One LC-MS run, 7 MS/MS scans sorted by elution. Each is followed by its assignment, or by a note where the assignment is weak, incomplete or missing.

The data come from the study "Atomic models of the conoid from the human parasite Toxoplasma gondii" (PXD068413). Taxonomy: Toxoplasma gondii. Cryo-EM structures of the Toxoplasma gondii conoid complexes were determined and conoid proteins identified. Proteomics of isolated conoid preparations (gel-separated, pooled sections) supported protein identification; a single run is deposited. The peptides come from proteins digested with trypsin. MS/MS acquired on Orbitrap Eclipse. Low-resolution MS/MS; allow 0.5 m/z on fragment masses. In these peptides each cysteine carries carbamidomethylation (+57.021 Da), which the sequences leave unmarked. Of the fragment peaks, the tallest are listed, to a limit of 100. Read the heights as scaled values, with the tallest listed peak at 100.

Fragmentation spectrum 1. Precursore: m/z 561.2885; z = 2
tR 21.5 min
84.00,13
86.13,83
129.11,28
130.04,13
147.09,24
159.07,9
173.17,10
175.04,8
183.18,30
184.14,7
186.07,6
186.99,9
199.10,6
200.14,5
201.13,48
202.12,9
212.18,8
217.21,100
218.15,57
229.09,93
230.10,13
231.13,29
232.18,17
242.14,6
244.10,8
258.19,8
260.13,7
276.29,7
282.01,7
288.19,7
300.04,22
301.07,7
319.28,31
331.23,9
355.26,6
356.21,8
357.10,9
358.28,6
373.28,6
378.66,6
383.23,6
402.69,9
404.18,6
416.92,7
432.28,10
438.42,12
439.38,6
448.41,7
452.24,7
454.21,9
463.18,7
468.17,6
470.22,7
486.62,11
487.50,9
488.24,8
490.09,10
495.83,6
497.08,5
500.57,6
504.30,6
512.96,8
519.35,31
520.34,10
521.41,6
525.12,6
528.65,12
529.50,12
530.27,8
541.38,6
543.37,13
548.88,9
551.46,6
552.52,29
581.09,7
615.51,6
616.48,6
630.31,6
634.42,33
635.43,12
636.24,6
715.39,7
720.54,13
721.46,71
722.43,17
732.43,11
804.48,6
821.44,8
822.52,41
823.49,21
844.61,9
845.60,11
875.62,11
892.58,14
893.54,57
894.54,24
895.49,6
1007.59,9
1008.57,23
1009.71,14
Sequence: LDATSN[Deamidated]SITAK
P(correct): 0.98
Other contenders: none in contention
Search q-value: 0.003; Observed mass: 1120.562 Da
Peak annotations:
129.11 → y1-H2O+
147.09 → y1+
201.13 → a2+
229.09 → b2+
319.28 → y3+
373.28 → a4+
383.23 → b4-H2O+
432.28 → y4+
470.22 → b5-H2O+
488.24 → b5+
519.35 → y5+
520.34 → y5+ M+1
552.52 → parent-H2O++
634.42 → y6+
635.43 → y6+ M+1
721.46 → y7+
722.43 → y7+ M+1
804.48 → y8-H2O+
822.52 → y8+
823.49 → y8+ M+1
893.54 → y9+
894.54 → y9+ M+1
1008.57 → y10+
1009.71 → y10+ M+1

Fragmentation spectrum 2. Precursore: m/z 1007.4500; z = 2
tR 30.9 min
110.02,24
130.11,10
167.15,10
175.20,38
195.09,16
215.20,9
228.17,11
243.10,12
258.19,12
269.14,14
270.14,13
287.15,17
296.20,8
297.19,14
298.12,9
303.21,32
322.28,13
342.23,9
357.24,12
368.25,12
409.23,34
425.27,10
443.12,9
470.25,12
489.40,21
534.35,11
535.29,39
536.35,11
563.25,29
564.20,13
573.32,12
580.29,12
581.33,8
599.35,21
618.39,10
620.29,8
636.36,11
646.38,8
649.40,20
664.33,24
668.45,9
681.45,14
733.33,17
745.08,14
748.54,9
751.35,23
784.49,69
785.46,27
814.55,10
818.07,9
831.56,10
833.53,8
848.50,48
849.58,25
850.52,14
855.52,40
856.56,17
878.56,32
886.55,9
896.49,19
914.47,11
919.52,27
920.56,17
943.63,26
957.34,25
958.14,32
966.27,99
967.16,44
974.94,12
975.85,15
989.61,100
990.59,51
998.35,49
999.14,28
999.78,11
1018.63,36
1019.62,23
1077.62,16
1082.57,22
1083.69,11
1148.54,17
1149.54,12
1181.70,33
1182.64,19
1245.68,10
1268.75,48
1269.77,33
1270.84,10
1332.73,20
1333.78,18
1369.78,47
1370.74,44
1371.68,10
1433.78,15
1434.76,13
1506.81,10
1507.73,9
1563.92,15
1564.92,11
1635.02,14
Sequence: QWAGHTSYYAPATM[Oxidation]EQR via the M+1 peak
P(correct): 0.99
Other contenders: none in contention
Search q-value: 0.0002; Observed mass: 2012.885 Da (M+1 peak)
Peak annotations:
110.02 → immonium H
175.20 → y1+
287.15 → a2+
297.19 → b2-H2O+
303.21 → y2+
368.25 → b3-H2O+
425.27 → b4-H2O+
443.12 → b4+
563.25 → b5-NH3+
564.20 → b5-NH3+ M+1
580.29 → b5+
664.33 → b6-NH3+
681.45 → b6+
733.33 → y6-H2O+
751.35 → y6+ or b7-NH3+
814.55 → y14++
848.50 → y7+
849.58 → y7+ M+1
914.47 → b8-NH3+
919.52 → y8+
920.56 → y8+ M+1
998.35 → parent-H2O++
1082.57 → y9+
1083.69 → y9+ M+1
1148.54 → b10-NH3+
1149.54 → b10-NH3+ M+1
1245.68 → y10+
1332.73 → y11+
1433.78 → y12+

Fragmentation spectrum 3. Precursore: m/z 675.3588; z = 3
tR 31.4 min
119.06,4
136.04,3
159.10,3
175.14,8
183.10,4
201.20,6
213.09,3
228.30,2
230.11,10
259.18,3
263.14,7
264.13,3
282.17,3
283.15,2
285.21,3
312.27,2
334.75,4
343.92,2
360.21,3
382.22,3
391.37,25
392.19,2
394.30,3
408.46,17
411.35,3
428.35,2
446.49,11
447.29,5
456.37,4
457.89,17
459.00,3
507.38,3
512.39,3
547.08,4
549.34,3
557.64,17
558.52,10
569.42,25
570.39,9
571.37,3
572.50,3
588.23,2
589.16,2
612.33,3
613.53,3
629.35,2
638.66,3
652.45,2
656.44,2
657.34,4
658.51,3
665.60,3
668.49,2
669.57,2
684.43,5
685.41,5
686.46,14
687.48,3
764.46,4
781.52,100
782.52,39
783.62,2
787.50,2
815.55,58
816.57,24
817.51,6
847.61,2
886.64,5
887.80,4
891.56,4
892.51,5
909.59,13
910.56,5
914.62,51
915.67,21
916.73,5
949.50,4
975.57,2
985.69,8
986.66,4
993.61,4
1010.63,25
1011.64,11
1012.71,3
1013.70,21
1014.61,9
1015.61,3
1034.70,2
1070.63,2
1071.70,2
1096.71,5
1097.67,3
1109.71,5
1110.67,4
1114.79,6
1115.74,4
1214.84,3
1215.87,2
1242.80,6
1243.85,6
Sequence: RVTVTEEVVTQPDGTVHR via the M+1 peak
P(correct): 0.99
Other contenders: none in contention
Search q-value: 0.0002; Observed mass: 2023.055 Da (M+1 peak)
Peak annotations:
175.14 → y1+
228.30 → a2+
312.27 → y2+
391.37 → y7++
394.30 → y3-NH3+
408.46 → b7++
411.35 → y3+
456.37 → b4+
457.89 → b8++
507.38 → b9++
512.39 → y4+
557.64 → b5+ or b10++
569.42 → y5+
570.39 → y5+ M+1
668.49 → b6-H2O+
684.43 → y6+
686.46 → b6+
687.48 → b6+ M+1
764.46 → y7-NH3+
781.52 → y7+
782.52 → y7+ M+1
815.55 → b7+
816.57 → b7+ M+1
891.56 → y8-H2O+
892.51 → y8-NH3+
909.59 → y8+
910.56 → y8+ M+1
914.62 → b8+
915.67 → b8+ M+1
985.69 → a9+
1010.63 → y9+
1011.64 → y9+ M+1
1013.70 → b9+
1014.61 → b9+ M+1
1096.71 → b10-H2O+
1109.71 → y10+
1110.67 → y10+ M+1
1114.79 → b10+
1115.74 → b10+ M+1
1242.80 → b11+
1243.85 → b11+ M+1

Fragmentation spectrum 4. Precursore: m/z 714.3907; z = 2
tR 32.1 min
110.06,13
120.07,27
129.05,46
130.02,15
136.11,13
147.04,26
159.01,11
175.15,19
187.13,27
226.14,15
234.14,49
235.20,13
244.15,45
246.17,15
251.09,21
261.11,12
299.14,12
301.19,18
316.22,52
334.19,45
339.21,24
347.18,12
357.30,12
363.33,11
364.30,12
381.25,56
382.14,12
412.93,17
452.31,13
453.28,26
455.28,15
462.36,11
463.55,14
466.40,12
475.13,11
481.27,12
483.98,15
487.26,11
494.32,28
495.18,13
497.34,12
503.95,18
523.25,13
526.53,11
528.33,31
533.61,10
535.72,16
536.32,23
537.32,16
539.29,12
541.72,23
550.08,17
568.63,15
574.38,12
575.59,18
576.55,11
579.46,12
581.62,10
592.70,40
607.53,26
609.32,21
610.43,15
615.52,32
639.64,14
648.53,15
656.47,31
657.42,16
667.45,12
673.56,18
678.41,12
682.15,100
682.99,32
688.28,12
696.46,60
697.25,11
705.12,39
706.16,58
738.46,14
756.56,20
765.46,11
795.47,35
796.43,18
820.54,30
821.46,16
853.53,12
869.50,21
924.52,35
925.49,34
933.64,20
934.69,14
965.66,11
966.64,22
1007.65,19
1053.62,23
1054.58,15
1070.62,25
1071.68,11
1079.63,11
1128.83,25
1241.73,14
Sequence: DKLHLVM[Oxidation]INAEK via the M+1 peak
P(correct): 0.99
Other contenders: none in contention
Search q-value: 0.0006; Observed mass: 1426.767 Da (M+1 peak)
Peak annotations:
110.06 → immonium H
129.05 → y1-H2O+
147.04 → y1+
226.14 → b2-H2O+
244.15 → b2+
339.21 → b3-H2O+
347.18 → y3+
357.30 → b3+
466.40 → a4+
494.32 → b4+
574.38 → y5+
579.46 → a5+
592.70 → y10++
607.53 → b5+
656.47 → y11++
705.12 → parent-H2O++
820.54 → y7+
821.46 → y7+ M+1
853.53 → b7+
933.64 → y8+
934.69 → y8+ M+1
966.64 → b8+
1053.62 → y9-NH3+
1054.58 → y9-NH3+ M+1
1070.62 → y9+
1071.68 → y9+ M+1

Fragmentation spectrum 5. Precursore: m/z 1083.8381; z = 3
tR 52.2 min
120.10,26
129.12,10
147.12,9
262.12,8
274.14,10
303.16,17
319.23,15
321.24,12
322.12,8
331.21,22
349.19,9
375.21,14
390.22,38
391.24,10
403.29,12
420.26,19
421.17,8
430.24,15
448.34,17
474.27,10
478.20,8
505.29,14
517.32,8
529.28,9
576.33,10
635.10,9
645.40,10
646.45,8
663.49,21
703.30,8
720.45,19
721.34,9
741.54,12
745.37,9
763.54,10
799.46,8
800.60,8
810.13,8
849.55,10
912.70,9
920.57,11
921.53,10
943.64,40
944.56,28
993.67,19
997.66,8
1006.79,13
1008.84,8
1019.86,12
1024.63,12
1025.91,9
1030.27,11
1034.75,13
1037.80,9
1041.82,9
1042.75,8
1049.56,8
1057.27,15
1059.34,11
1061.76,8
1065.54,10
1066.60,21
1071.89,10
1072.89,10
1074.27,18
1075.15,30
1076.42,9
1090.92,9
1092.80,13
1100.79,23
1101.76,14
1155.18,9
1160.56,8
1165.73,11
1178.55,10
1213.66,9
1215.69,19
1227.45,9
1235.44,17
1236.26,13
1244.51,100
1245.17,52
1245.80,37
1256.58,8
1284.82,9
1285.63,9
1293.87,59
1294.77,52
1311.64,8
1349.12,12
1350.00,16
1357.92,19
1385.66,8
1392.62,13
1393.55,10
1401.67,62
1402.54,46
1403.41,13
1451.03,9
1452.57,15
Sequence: GGSFVSQVGTESQVPRPAATDEQAEGSADAGDK via the M+1 peak
P(correct): 0.55
Other contenders: GGSFVSQVGTESQVPRPAATDEQ[Deamidated]AEGSADAGDK - 0.15; GGSFVSQ[Deamidated]VGTESQVPRPAATDEQAEGSADAGDK - 0.15; GGSFVSQVGTESQ[Deamidated]VPRPAATDEQAEGSADAGDK - 0.15
Observed mass: 3248.492 Da (M+1 peak)
Peak annotations (first sequence):
120.10 → immonium F
147.12 → y1+
262.12 → y2+
319.23 → y3+
331.21 → b4-H2O+
349.19 → b4+
390.22 → y4+
391.24 → y4+ M+1
430.24 → b5-H2O+
448.34 → b5+
505.29 → y5+
517.32 → b6-H2O+
576.33 → y6+
645.40 → b7-H2O+ or y7-H2O+
663.49 → y7+ or b7+
720.45 → y8+
721.34 → y8+ M+1
849.55 → y9+
920.57 → y10+ or b10+
943.64 → y19++
1049.56 → b11+
1057.27 → y21++
1100.79 → y22++
1160.56 → y12-NH3+
1215.69 → y24++
1244.51 → y25++
1284.82 → b26-H2O++ or y26-H2O++
1293.87 → y26++ or b26++
1357.92 → y27++
1451.03 → y29++

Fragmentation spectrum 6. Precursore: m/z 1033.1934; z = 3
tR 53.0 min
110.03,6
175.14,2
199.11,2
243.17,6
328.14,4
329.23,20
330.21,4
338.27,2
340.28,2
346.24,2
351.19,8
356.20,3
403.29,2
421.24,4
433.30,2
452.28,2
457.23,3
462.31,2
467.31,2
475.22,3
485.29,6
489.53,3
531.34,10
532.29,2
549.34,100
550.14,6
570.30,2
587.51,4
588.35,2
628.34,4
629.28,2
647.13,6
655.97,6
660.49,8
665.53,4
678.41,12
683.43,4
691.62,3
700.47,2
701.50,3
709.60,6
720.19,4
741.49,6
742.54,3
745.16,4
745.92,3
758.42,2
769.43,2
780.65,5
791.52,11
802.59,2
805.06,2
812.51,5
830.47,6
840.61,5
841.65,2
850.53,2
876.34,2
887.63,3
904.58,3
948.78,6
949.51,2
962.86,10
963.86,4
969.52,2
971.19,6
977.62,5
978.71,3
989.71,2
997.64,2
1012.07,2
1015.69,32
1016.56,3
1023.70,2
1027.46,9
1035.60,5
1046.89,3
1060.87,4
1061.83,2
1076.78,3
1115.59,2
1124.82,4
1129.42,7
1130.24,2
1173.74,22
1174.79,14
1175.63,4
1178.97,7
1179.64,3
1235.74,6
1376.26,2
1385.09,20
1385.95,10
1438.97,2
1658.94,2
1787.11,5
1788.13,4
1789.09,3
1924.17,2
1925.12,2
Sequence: GEYQESRPLGASAAAAVGAHPVHVLPSDGPR via the M+1 peak
P(correct): 0.90
Other contenders: GEYQ[Deamidated]ESRPLGASAAAAVGAHPVHVLPSDGPR - 0.10
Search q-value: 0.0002; Observed mass: 3096.558 Da (M+1 peak)
Peak annotations (first sequence):
110.03 → immonium H
175.14 → y1+
329.23 → y3+
489.53 → y9++
531.34 → y5+
532.29 → y5+ M+1
587.51 → y11++
628.34 → y6+
655.97 → y12++
691.62 → y13++
709.60 → b14++
741.49 → y7+
742.54 → y7+ M+1
745.16 → b15++
769.43 → y15++
805.06 → y16++
850.53 → b7+
962.86 → b20++
977.62 → y9+
978.71 → y9+ M+1
1076.78 → y10+
1129.42 → b23++
1173.74 → y11+
1174.79 → y11+ M+1
1385.09 → b28++
1438.97 → y14+
1658.94 → b17+
1787.11 → b19+
1788.13 → b19+ M+1
1924.17 → b20+
1925.12 → b20+ M+1

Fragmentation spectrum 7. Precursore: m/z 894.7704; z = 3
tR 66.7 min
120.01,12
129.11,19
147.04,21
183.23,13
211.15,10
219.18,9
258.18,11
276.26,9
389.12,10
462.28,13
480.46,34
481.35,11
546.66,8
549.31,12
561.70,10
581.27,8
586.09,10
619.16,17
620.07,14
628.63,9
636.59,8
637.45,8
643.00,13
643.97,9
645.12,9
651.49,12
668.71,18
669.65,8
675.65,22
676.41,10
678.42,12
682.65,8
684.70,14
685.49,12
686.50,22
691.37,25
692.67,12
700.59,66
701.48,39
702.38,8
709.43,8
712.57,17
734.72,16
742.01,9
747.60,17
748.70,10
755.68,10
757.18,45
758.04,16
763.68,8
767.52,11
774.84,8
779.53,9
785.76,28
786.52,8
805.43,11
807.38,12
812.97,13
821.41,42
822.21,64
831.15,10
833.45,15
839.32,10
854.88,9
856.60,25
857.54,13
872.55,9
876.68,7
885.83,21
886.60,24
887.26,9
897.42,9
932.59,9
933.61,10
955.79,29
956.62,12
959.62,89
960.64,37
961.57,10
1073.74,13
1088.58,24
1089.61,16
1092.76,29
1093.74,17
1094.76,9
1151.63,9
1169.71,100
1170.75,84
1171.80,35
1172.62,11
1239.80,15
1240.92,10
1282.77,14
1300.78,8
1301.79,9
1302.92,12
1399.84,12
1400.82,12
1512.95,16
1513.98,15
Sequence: KVSFSCGTDM[Oxidation]GNVLPLPGDNNTITK via the M+1 peak
P(correct): 0.90
Other contenders: none in contention
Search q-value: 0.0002; Observed mass: 2681.289 Da (M+1 peak)
Peak annotations:
120.01 → immonium F
129.11 → y1-H2O+
147.04 → y1+
211.15 → b2-NH3+
462.28 → y4+ or b4+
480.46 → y9++
549.31 → b5+
682.65 → y13-H2O++
700.59 → b13++
709.43 → b6+
757.18 → b14++
805.43 → y7+
959.62 → y9+
960.64 → y9+ M+1
1151.63 → y11-H2O+
1169.71 → y11+
1170.75 → y11+ M+1
1282.77 → y12+
1300.78 → b12+
1399.84 → b13+
1400.82 → b13+ M+1